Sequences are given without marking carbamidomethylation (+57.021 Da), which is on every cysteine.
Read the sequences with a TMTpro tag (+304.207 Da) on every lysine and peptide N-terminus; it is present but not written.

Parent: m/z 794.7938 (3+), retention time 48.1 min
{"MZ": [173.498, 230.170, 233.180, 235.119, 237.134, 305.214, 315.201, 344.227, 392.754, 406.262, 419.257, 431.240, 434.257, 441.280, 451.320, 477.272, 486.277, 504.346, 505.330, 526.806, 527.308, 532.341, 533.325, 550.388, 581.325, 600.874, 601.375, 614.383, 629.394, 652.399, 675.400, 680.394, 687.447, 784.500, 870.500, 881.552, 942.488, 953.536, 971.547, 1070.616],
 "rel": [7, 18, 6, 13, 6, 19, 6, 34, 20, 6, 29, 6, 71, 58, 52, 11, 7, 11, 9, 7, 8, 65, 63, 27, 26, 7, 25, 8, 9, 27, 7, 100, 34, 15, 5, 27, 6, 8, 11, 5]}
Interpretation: NLPPSGTVSSSGIPPHVK (confident)
Elemental formula: C94[13C]14H178N24[15N]4O31 | Explained intensity: 52% | Bonds covered: 11 of 17 | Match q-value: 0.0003 | Protein: G3BP stress granule assembly factor 2 (G3bp2, A0ABK0L449) | Residues: 270-287 | Species: Rattus norvegicus | Precursor neutral mass: 2381.360 Da | Stretches of unproven order: P4-G6, S9-I13
Annotation:
* 235.12 = internal PH
* 237.13 = internal HV
* 305.21 = intact tag
* 344.23 = y3++
* 392.75 = y4++
* 419.26 = b1
* 431.24 = internal PPHV
* 441.28 = y5++
* 451.32 = y1
* 504.35 = a2
* 532.34 = b2
* 550.39 = y2
* 629.39 = b3
* 687.45 = y3
* 784.50 = y4
* 870.50 = b6
* 881.55 = y5
* 953.54 = b7-H2O
* 971.55 = b7
* 1070.62 = b8

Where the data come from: The sample analysed here came from Rattus norvegicus. Sample conditions: material: whole brain. Enzymatic digestion was performed using trypsin. Run on Orbitrap Fusion, fragmented with HCD.